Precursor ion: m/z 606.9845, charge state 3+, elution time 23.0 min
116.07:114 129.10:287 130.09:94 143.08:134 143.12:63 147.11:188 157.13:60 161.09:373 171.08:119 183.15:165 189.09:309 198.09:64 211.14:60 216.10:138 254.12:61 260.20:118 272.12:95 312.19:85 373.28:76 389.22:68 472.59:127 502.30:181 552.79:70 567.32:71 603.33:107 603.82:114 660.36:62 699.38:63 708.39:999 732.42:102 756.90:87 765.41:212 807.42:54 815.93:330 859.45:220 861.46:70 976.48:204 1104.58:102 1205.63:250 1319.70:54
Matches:
#1 TSTNPITKDEETELLK (confidence 0.75)
#2 TSTNPITKDEETELIK (confidence 0.25)
The I/L forms fit the peaks equally well.
Measured neutral mass: 1817.932 Da
Peak identities under the best match:
y12++	708.39
a2+	161.09
y14++	815.93
b2+	189.09
y1-H2O+	129.10
y10+	1205.63
y15++	859.45
y13++	765.41
y8+	976.48
y1+	147.11
internal PI-CO	183.15
internal TN	216.10
b2-H2O+	171.08
y2+	260.20
y10++	603.33
y6+	732.42
y9+	1104.58
b3-H2O+	272.12
y1-NH3+	130.09
y13-NH3++	756.90
internal PIT	312.19
y3+	373.28
y7+	861.46
y9++	552.79
internal TN-H2O	198.09
y12-H2O++	699.38
internal PI	211.14
y14-NH3++	807.42

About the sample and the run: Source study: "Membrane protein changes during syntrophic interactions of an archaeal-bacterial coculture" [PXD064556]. Species in the dataset: Nitratidesulfovibrio vulgaris str. Hildenborough and Methanococcus maripaludis S2. The sample: treatment: monoculture; material: whole cells; medium: CCMA medium, anaerobic, 37 °C; time: stationary phase. The protease here was trypsin. Acquisition: HCD on Orbitrap Exploris 480.